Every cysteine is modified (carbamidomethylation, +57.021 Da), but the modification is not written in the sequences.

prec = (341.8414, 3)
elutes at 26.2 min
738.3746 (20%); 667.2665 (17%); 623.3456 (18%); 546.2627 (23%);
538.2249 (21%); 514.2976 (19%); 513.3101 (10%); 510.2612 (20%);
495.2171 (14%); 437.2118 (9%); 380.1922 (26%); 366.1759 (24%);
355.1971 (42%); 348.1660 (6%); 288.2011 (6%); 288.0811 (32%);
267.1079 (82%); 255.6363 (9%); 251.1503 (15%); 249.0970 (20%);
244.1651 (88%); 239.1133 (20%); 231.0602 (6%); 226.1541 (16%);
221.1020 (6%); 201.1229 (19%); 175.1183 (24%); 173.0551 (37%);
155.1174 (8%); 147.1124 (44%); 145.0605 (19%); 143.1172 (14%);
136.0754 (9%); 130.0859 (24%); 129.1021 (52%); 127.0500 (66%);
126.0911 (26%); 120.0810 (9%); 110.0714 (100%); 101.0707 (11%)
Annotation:
147.11	y1
244.17	y2
510.26	y4
255.64	y4^2
623.35	y5
738.37	y6
129.10	y1-H2O
130.09	y1-NH3
226.15	y2-H2O
355.20	y3-H2O
143.12	a2
288.08	int GDD
366.18	int DIH
380.19	int IHE
495.22	int DIHE
110.07	immonium H
Assignment: IGDDIHEPK (99%)
PTMs: none
Formula: C44H70N12O16
Calculated mass: 1022.5033 Da
Explained intensity: 53%
Protein match: Aromatic amino acid beta-eliminating lyase/threonine aldolase domain-containing protein (HMPREF9195_01943, A0AA87NLP0)
Residues: 123-131
Residues whose order the peaks leave open: I1-D3, H6-E7

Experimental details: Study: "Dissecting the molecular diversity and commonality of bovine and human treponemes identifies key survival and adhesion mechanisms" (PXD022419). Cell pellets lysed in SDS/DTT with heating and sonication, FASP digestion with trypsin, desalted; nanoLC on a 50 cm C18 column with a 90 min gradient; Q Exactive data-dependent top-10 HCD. The sample: material: cell pellet. The proteins underwent trypsin digestion. Data were collected on Q Exactive.